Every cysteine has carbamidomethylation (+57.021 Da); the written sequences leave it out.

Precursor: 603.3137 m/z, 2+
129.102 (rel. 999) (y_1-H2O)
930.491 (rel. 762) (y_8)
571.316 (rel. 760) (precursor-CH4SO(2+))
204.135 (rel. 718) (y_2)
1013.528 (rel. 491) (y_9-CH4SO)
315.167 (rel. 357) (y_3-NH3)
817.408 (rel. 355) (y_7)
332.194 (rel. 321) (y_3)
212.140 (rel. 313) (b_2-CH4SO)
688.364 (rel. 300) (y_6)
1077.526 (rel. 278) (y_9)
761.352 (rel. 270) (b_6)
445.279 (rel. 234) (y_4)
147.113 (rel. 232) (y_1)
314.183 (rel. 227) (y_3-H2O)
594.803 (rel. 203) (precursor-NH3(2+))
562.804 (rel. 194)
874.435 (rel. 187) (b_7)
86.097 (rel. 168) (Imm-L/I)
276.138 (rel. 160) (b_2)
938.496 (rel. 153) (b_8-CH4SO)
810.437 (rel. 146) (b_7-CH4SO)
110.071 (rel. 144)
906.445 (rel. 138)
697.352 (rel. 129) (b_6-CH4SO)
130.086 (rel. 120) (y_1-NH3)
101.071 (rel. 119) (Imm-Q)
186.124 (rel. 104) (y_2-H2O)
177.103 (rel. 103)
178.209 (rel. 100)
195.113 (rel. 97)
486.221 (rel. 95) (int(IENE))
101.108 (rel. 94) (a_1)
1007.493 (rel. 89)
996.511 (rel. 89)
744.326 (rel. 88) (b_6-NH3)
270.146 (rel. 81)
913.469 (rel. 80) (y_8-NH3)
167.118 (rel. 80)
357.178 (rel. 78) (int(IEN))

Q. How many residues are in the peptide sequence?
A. 10 residues long.

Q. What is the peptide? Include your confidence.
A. {"KM[+15.9949]IENELQGK": "99%"}

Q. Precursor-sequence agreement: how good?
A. Referenced to the computed m/z of 603.3134, the error is +0.6 ppm.

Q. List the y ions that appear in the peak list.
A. y1, y2, y3, y4, y6, y7, y8 and y9.

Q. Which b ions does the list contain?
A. b2, b6 and b7.